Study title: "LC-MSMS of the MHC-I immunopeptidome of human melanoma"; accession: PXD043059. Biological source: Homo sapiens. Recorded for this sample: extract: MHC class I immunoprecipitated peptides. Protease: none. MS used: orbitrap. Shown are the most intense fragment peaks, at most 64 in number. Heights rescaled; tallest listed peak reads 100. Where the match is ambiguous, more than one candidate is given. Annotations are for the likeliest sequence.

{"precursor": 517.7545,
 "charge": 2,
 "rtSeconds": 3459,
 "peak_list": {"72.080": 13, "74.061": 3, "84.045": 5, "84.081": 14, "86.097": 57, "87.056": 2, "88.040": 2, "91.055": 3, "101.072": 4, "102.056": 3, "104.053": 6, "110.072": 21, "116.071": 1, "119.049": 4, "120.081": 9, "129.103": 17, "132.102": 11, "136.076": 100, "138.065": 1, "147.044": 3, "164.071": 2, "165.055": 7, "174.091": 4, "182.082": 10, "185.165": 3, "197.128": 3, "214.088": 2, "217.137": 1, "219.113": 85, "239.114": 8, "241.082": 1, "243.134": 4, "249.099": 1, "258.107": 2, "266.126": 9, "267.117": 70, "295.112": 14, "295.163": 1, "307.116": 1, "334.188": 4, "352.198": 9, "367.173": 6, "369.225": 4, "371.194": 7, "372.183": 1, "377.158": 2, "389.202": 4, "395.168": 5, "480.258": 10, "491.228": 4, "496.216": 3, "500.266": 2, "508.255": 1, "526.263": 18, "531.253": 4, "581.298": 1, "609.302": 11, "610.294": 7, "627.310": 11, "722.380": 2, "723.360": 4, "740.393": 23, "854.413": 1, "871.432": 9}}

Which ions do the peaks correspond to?
132.102: y1; 389.202: y3; 526.263: y4; 627.310: y5; 740.393: y6; 871.432: y7; 295.112: b2; 243.134: y2-H2O; 371.194: y3-H2O; 508.255: y4-H2O; 609.302: y5-H2O; 722.380: y6-H2O; 723.360: y6-NH3; 854.413: y7-NH3; 491.228: b4-H2O; 267.117: a2; 239.114: int. TH; 258.107: int. QE; 266.126: int. HQ; 334.188: int. LTH-H2O; 352.198: int. LTH; 367.173: int. THQ; 377.158: int. HQE-H2O; 395.168: int. HQE; 480.258: int. LTHQ; 496.216: int. THQE; 74.061: imm T; 84.045: imm E-H2O; 86.097: imm L/I; 101.072: imm Q; 102.056: imm E; 104.053: imm M; 110.072: imm H; 136.076: imm Y

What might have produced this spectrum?
- YMLTHQEL (confidence 99%)